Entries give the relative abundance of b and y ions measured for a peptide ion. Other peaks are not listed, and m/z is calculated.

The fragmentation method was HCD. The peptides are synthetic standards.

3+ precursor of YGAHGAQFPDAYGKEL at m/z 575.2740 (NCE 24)
132.102 4 y1+
305.166 3 y5++
343.156 10 b7++
389.239 2 y3+
416.690 12 b8++
429.188 2 b4+
446.261 16 y4+
446.724 100 y8++
465.217 4 b9++
520.258 11 y9++
522.730 11 b10++
557.247 3 b6+
558.249 8 b11++
609.324 15 y5+
639.781 1 b12++
668.291 1 b13++
680.361 11 y6+
685.305 33 b7+
795.388 15 y7+
796.860 4 b15++
832.374 46 b8+
892.441 32 y8+
1039.510 1 y9+
1044.453 2 b10+
1115.490 2 b11+

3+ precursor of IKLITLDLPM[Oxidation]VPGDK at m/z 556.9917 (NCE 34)
147.113 6 y1+
208.611 1 y4++
242.186 10 b2+
262.140 5 y2+
319.161 7 y3+
355.270 12 b3+
380.189 100 y7++
399.260 4 b7++
416.214 97 y4+
436.731 4 y8++
468.354 7 b4+
515.282 23 y5+
569.402 8 b5+
662.318 17 y6+
682.486 5 b6+
759.371 70 y7+
797.513 48 b7+
872.455 4 y8+
910.597 11 b8+
987.482 6 y9+
1154.685 1 b10+
1201.613 1 y11+

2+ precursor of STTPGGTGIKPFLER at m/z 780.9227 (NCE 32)
175.119 7 y1+
189.087 3 b2+
387.187 1 b4+
530.811 3 y9++
559.322 3 y10++
587.833 9 y11++
636.359 100 y12++
661.367 25 y5+
686.883 12 y13++
789.462 12 y6+
902.546 3 y7+
959.567 10 y8+
1060.615 6 y9+
1117.636 5 y10+
1174.658 9 y11+
1271.711 30 y12+
1372.758 2 y13+

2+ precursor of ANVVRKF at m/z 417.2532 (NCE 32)
166.086 22 y1+
186.087 69 b2+
285.156 10 b3+
294.181 7 y2+
324.713 16 y5++
381.735 17 y6++
450.282 23 y3+
540.325 3 b5+
549.351 100 y4+
648.419 84 y5+
668.420 5 b6+
762.462 22 y6+

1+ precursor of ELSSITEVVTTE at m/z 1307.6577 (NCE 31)
243.134 21 b2+
330.166 100 b3+
417.198 26 b4+
530.282 55 b5+
631.330 40 b6+
760.372 44 b7+
859.441 48 b8+
958.509 18 b9+

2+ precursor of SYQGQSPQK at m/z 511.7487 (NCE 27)
147.113 19 y1+
251.103 41 b2+
372.224 19 y3+
379.161 7 b3+
386.701 22 y7++
436.183 6 b4+
459.256 10 y4+
468.233 7 y8++
644.336 100 y6+
772.395 93 y7+

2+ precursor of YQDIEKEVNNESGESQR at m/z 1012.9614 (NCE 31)
175.119 15 y1+
292.129 53 b2+
303.178 4 y2+
390.210 28 y3+
407.156 100 b3+
519.252 4 y4+
520.240 15 b4+
576.274 10 y5+
649.283 17 b5+
663.306 38 y6+
688.824 14 y12++
753.345 9 y13++
753.839 8 b13++
777.378 5 b6+
792.348 13 y7+
809.887 15 y14++
867.400 19 y15++
906.391 42 y8+
931.430 6 y16++
1020.434 65 y9+
1119.503 59 y10+
1248.545 75 y11+
1376.640 45 y12+
1505.683 45 y13+
1506.671 37 b13+
1618.767 5 y14+
1733.794 13 y15+

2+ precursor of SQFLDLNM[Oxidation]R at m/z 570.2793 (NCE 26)
175.119 2 y1+
216.098 100 b2+
322.154 2 y2+
363.166 34 b3+
389.200 1 y6++
436.197 13 y3+
462.734 9 y7++
476.250 4 b4+
526.763 1 y8++
549.281 18 y4+
591.277 3 b5+
664.308 52 y5+
777.392 44 y6+
924.461 90 y7+

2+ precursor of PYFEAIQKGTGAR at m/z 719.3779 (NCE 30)
175.119 9 y1+
261.123 82 b2+
303.178 5 y3+
408.192 35 b3+
451.264 11 y9++
461.247 43 y5+
515.786 8 y10++
537.234 31 b4+
589.320 100 y11++
608.271 45 b5+
670.852 41 y12++
717.400 73 y7+
721.356 15 b6+
830.484 51 y8+
849.414 5 b7+
901.521 65 y9+
1030.564 50 y10+
1177.632 65 y11+
1340.696 12 y12+

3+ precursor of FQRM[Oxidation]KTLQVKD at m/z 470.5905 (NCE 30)
134.045 70 y1+
262.140 95 y2+
276.134 35 b2+
354.187 40 b5++
361.208 50 y3+
404.710 45 b6++
461.252 40 b7++
489.267 75 y4+
525.282 75 b8++
567.819 30 y9++
574.816 100 b9++
602.351 50 y5+
631.848 25 y10++
638.863 20 b10++
703.398 25 y6+
707.366 30 b5+
808.413 10 b6+
921.497 5 b7+

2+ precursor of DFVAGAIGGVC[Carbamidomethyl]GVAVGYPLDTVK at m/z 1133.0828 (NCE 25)
362.171 10 b3+
561.267 45 b6+
672.393 75 y6+
674.351 20 b7+
788.394 10 b9+
887.462 25 b10+
892.477 55 y8+
916.982 10 y19++
952.501 10 y20++
991.546 25 y9+
1047.493 5 b11+
1062.583 30 y10+
1203.583 20 b13+
1218.673 25 y12+
1274.620 10 b14+
1373.688 10 b15+
1378.703 40 y13+
1477.772 10 y14+
1534.793 25 y15+
1591.815 100 y16+
1704.899 10 y17+